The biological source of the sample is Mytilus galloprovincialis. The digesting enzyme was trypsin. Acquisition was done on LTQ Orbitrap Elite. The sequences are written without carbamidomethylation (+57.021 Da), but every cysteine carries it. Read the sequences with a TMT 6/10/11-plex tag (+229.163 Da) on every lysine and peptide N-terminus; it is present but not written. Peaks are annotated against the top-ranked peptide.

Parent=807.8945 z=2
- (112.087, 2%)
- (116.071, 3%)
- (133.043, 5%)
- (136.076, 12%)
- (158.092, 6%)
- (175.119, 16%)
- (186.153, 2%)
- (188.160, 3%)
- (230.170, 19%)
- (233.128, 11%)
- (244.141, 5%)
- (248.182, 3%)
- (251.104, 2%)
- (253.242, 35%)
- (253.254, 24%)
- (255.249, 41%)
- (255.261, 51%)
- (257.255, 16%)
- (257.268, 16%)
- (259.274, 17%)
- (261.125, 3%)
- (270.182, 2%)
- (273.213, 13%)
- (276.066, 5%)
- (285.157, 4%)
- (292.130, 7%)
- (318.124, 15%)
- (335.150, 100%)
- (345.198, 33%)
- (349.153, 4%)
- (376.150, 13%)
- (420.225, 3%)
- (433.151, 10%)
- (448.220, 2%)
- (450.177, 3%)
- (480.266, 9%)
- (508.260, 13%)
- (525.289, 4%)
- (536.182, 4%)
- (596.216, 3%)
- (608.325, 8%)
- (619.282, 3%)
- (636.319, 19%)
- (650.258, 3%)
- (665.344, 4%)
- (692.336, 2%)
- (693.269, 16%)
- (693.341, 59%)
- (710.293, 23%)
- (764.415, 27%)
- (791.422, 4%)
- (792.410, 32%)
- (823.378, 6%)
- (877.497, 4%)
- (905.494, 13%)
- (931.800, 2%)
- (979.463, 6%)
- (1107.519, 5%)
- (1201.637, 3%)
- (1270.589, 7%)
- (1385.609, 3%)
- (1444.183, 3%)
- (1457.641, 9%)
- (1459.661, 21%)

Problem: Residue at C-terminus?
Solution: R, arginine.

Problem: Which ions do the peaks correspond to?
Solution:
y_1 175.119
y_2 335.150
y_3 450.177
y_5 710.293
y_6 823.378
y_8 979.463
y_9 1107.519
y_10 1270.589
b_1 345.198
b_2 508.260
b_3 636.319
b_4 693.341
b_5 792.410
b_6 905.494
y_1-NH3 158.092
y_2-NH3 318.124
y_3-NH3 433.151
y_4-NH3 596.216
y_5-NH3 693.269
a_2 480.266
a_3 608.325
a_4 665.344
a_5 764.415
a_6 877.497
internal-PY-CO 233.128
internal-PY 261.125
internal-GVI 270.182
internal-DC 276.066
internal-QGV 285.157
internal-YQ 292.130
internal-YQG 349.153
internal-PYD 376.150
internal-YQGV 448.220
internal-PYDC 536.182
immonium R-NH3 112.087
immonium C(cam) 133.043
immonium Y 136.076
tag ion 230.170

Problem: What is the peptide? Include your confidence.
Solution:
1) DYQGVIPYDCR	confident

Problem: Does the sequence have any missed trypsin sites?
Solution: The peptide contains none.

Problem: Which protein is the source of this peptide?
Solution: ZP domain-containing protein (MGAL_10B092355A, A0A8B6GHH0), residues 205 to 215.

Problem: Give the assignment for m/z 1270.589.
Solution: The peak at m/z 1270.589 is assigned to y_10, which represents the last 10 residues (YQGVIPYDCR), charge 1+.

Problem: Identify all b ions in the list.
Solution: b1, b2, b3, b4, b5 and b6.